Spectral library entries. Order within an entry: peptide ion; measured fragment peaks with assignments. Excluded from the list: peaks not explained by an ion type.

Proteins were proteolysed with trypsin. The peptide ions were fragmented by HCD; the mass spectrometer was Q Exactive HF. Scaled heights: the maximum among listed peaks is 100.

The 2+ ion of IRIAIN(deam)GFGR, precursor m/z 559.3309
436.2307(100) y4
682.4250(62) b6
175.1194(46) y1
253.1663(46) b2-NH3
120.0812(42) F immonium
551.2578(32) y5
848.4625(24) y8
158.0928(19) y1-NH3
201.1238(16) int(IN(deam)-CO)
567.3980(15) b5
270.1928(15) b2
735.3785(15) y7
157.1339(14) int(IA-CO)
112.0875(13) R-NH3 immonium
215.1143(12) y2-NH3
539.4034(11) a5
664.3411(9) y6
185.1289(9) int(IA)
739.4463(8) b7
454.3139(7) b4
366.2504(7) b3-NH3
437.2876(7) b4-NH3
550.3216(6) parent-H2O++
229.1187(6) int(IN(deam))
494.2730(6) y9-NH3++
534.2307(5) y5-NH3
943.5356(5) b9
858.5193(4) a8
362.1827(4) y3-NH3
419.2042(4) y4-NH3
886.5143(4) b8
232.1408(4) y2
157.1088(4) y1-H2O
502.7856(4) y9++
987.5357(4) y9-NH3
Conf.: 99%